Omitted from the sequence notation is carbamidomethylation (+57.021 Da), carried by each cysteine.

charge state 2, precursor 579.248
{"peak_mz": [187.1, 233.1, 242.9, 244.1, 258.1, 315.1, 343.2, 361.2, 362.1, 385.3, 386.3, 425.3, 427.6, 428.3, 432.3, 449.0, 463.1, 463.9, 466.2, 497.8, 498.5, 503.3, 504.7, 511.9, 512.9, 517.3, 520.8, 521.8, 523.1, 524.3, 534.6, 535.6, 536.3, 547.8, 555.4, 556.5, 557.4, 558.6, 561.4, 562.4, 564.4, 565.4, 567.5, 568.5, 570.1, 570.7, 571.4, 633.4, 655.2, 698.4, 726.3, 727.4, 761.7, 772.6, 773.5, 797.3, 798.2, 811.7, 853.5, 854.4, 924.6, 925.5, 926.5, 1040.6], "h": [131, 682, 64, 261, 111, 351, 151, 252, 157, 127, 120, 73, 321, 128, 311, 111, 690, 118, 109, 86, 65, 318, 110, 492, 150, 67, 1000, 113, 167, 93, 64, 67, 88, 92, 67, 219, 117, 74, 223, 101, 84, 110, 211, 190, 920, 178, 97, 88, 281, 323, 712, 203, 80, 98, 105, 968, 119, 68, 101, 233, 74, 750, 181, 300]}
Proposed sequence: HAGEEMAAGADV
Confidence: secure
Other candidates: -
Chemical formula: C46H72N14O19S; Bonds covered: 7 of 11; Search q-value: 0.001; Protein match: Kinetoplast polyadenylation/uridylation factor 1 (10C8.390, Q587F7); Observed mass: 1156.481 Da; Residues whose order the peaks leave open: H1-E5
Peak identities: 520.8 [b11(2+)] | 797.3 [b8] | 570.1 [precursor-H2O(2+)] | 925.5 [b10] | 726.3 [b7] | 463.1 [b10(2+)] | 233.1 [y2] | 427.6 [b9(2+)] | 503.3 [y6] | 432.3 [y5] | 1040.6 [b11] | 655.2 [b6] | 361.2 [y4] | 854.4 [b9] | 727.4 [b7 M+1] | 926.5 [b10 M+1] | 343.2 [y4-H2O] | 798.2 [b8 M+1] | 524.3 [b5]

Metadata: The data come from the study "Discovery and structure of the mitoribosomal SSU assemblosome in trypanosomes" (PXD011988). Origin (species): Trypanosoma brucei brucei TREU927. Experimental condition: strain: TREU927; material: affinity-purified mitoribosomal small subunit assembly intermediate. Digested with trypsin. The spectra were recorded on LTQ Orbitrap Elite. MS2 resolution: low (0.5 m/z tolerance).